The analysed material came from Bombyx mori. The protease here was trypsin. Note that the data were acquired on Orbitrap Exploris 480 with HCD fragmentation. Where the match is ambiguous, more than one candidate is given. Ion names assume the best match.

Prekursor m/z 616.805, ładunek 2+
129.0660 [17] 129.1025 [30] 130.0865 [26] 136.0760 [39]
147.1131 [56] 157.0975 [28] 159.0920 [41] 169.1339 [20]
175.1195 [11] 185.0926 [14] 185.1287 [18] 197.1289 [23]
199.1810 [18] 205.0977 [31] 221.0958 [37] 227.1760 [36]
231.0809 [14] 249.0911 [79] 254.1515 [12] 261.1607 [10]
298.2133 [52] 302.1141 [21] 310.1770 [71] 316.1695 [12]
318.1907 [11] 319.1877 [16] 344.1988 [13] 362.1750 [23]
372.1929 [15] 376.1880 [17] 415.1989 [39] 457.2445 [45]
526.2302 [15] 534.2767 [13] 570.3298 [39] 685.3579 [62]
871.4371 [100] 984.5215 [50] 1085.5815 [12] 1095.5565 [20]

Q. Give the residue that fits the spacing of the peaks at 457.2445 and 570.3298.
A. Observed 113.0853, residue mass 113.0841, matched to leucine or isoleucine (L/I).

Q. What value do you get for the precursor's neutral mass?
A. 1231.595 Da = 2 × (m/z − 1.00728).

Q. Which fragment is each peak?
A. 147.1131 = y1 +K, 310.1770 = y2 +Y, 457.2445 = y3 +F, 570.3298 = y4 +L, 685.3579 = y5 +D, 871.4371 = y6 +W, 984.5215 = y7 +L, 249.0911 = b2 +M[Oxidation]T, 362.1750 = b3 +L, 129.1025 = y1-H2O, 130.0865 = y1-NH3, 185.0926 = b2-CH4SO, 231.0809 = b2-H2O, 221.0958 = a2, 261.1607 = int(LF), 302.1141 = int(WD), 376.1880 = int(DLF), 415.1989 = int(LWD), 136.0760 = immonium Y, 159.0920 = immonium W

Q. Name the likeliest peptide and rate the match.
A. M[Oxidation]TLWDLFYK
Estimated confidence: secure, 99%
Runners-up: none close

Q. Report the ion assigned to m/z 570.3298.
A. The ion observed at m/z 570.3298 is y4. It represents the last 4 residues (LFYK), charge 1+.

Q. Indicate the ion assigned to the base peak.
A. m/z 871.4371 is y6: the last 6 residues (WDLFYK), charge 1+.

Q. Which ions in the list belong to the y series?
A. y1, y2, y3, y4, y5, y6 and y7.

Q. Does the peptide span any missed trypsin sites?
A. No site was missed.